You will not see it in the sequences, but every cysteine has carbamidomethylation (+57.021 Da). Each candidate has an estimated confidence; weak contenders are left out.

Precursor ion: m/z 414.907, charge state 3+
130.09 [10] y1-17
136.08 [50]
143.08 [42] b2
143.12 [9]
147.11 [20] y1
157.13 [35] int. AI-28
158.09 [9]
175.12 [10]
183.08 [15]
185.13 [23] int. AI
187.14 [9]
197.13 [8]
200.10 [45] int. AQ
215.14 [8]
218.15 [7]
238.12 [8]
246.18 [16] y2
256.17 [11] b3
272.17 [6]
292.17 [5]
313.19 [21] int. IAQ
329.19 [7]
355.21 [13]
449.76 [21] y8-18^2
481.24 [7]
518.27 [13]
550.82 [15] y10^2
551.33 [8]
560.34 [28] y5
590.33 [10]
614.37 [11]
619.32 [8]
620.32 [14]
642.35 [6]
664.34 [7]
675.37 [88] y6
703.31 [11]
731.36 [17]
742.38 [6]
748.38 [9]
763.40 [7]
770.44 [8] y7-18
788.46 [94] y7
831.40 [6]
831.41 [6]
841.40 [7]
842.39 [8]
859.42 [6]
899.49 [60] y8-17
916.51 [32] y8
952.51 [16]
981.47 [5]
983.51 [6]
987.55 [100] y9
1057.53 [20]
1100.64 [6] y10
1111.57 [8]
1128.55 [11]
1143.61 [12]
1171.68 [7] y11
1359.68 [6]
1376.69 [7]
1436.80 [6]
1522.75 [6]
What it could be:
1. AAIAQLN[+0.9840]GKEVK 0.99
Formula: C54H95N15O18
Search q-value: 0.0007
Protein: RNA-binding protein 14 (RBM14, Q96PK6)
Residues: 127-138
Precursor neutral mass: 1241.699 Da

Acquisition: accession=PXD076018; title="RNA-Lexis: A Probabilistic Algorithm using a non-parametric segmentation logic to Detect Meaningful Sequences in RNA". In terms of species, the sample is from Homo sapiens. Digest: trypsin. Measurements were performed with Orbitrap Exploris 480 as the instrument. Multiply charged fragments may be listed at their singly charged m/z, since the data were charge-deconvoluted.